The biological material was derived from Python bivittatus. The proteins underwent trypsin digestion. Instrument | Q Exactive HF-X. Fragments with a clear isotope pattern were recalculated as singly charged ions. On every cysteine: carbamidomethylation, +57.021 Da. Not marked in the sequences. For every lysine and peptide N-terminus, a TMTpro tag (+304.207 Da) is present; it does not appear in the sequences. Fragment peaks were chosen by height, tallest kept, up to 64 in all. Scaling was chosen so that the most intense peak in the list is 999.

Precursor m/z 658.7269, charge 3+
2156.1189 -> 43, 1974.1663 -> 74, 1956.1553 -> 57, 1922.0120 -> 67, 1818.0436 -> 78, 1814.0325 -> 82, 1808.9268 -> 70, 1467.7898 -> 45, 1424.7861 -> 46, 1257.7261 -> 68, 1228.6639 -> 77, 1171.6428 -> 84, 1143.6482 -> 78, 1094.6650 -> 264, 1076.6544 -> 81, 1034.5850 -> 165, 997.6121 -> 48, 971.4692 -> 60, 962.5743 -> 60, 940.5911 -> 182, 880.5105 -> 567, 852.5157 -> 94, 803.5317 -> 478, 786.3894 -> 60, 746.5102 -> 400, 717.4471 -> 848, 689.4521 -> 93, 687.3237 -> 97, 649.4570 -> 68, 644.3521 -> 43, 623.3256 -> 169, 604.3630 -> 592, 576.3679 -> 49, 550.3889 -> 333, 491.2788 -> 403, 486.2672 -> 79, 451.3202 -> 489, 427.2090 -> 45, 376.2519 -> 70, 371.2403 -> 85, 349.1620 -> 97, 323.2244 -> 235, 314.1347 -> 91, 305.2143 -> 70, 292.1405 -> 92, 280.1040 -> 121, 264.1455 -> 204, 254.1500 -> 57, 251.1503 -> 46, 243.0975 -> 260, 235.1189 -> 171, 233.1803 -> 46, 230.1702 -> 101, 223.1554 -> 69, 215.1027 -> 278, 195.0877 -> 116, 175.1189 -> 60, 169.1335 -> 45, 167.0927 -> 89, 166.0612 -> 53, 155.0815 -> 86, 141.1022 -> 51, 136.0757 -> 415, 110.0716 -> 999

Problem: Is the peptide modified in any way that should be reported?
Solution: No modifications to list.

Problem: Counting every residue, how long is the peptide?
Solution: Its length is 13 residues.

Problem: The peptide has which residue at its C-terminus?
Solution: Lysine [K].

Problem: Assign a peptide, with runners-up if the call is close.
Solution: ADLIYPGHGPVVK - high

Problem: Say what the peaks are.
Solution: 110.07 = imm(H); 136.08 = imm(Y); 155.08 = internal-PG; 167.09 = internal-GH-CO; 195.09 = internal-GH; 254.15 = internal-GPV; 292.14 = internal-PGH; 305.21 = whole tag; 349.16 = internal-PGHG; 376.25 = b1; 451.32 = y1; 491.28 = b2; 550.39 = y2; 576.37 = a3; 604.36 = b3; 649.46 = y3; 689.45 = a4; 717.45 = b4; 746.51 = y4; 803.53 = y5; 852.52 = a5; 880.51 = b5; 940.59 = y6; 997.61 = y7; 1034.59 = b7; 1094.67 = y8; 1143.65 = a8; 1171.64 = b8; 1228.66 = b9; 1257.73 = y9; 1424.79 = b11; 1974.17 = parent